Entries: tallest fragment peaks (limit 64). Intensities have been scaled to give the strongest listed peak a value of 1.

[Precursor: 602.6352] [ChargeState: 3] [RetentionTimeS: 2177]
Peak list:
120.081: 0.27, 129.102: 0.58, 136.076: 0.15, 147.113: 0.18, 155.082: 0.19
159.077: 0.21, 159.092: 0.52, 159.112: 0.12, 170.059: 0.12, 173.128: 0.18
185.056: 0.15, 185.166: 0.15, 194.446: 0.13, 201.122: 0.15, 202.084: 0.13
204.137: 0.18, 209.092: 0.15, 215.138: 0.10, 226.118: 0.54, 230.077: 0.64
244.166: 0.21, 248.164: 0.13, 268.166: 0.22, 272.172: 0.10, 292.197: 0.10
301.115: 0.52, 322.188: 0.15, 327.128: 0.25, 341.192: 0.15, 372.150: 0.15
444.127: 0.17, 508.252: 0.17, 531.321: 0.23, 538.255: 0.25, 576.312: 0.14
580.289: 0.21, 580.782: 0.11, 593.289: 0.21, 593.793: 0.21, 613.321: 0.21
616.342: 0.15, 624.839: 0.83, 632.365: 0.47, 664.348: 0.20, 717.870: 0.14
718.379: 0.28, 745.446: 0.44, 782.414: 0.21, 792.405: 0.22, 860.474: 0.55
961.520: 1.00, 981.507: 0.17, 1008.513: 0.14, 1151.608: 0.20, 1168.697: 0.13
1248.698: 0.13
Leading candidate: DNAAWPGLAQAEQLHGK
Assignment confidence: 99%
Next best: none close
Elemental formula: C79H120N24O25 | Theoretical neutral mass: 1804.8856 Da | Mass error: -1.0 ppm | Explained intensity: 37% | Cleavages seen: 10 of 16 | Observed mass: 1804.884 Da
Fragment ions: y1 = 147.113, y2 = 204.137, y3 = 341.192, y7 = 782.414, y9 = 981.507, y11 = 1151.608, y11(2+) = 576.312, y12(2+) = 624.839, y13(2+) = 717.870, b2 = 230.077, b3 = 301.115, b4 = 372.150, y1-H2O = 129.102, a2 = 202.084, internal PGL = 268.166, internal EQLH = 508.252, Imm-W = 159.092

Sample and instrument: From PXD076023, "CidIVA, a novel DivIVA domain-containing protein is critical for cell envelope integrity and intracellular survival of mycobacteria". Sample conditions: organism: Mycobacterium smegmatis; material: cell lysate immunoprecipitate; treatment: anti-FLAG pull-down; time: 12 h growth. The sample was digested using trypsin. Mass spectrometer: orbitrap. Fragmentation method: HCD.